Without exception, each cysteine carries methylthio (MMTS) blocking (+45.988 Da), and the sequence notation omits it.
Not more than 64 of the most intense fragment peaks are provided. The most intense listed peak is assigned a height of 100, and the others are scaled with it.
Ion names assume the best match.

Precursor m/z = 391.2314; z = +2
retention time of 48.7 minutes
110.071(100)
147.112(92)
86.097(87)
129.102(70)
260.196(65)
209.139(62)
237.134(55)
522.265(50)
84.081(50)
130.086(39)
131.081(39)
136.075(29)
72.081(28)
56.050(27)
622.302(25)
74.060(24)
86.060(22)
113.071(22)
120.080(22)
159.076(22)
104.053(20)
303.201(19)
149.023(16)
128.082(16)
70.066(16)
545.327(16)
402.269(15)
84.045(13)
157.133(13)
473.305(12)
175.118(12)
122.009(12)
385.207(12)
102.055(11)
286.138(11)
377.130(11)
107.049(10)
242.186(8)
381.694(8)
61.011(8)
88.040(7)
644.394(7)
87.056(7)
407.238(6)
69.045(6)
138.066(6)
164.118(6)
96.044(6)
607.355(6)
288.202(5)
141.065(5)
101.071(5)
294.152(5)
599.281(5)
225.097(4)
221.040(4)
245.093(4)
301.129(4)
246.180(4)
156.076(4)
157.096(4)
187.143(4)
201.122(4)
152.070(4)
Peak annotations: 147.112 (y1 +K), 260.196 (y2 +I), 545.327 (y5 +GLD), 644.394 (y6 +V), 237.134 (b2 +HV), 294.152 (b3 +G), 407.238 (b4 +L), 522.265 (b5 +D), 129.102 (y1-H2O), 130.086 (y1-NH3), 242.186 (y2-H2O), 209.139 (a2), 157.096 (VG internal), 286.138 (GLD internal), 385.207 (VGLD internal), 72.081 (imm(V)), 84.081 (imm(K-NH3)), 86.097 (imm(L/I)), 88.040 (imm(D)), 110.071 (imm(H))
Putative IDs:
* HVGLDIK - very high
Chemical formula: C35H60N10O10
Calculated monoisotopic mass: 780.4494 Da
Precursor error: -1.5 ppm
Bonds covered: 6 of 6
From protein: Isocitrate dehydrogenase [NAD] subunit 1, mitochondrial (IDH1, P28834)
Order not fixed by the main ion series: none
Probable second peptide in the scan: GTCAVGVK (2+, m/z 390.69): 159.076 (b2), 246.180 (y2), 303.201 (y3), 402.269 (y4), 473.305 (y5), 622.302 (y6)

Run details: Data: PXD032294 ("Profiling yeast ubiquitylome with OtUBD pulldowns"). The sample was sourced from Saccharomyces cerevisiae. The study tests an affinity resin built from a high-affinity ubiquitin-binding domain (OtUBD) for enriching ubiquitylated proteins from budding yeast lysates. One experiment compares OtUBD resin with a control resin under native and denaturing lysis. A second compares OtUBD-enriched ubiquitylomes of wild-type yeast with E3 ligase deletion strains (bre1Δ, pib1Δ) by label-free quantitation. Conditions of this sample: material: whole cell lysate, affinity pulldown eluate; medium: YPD; time: mid-exponential phase. The digest was prepared with trypsin. The experiment used Q Exactive as its mass spectrometer.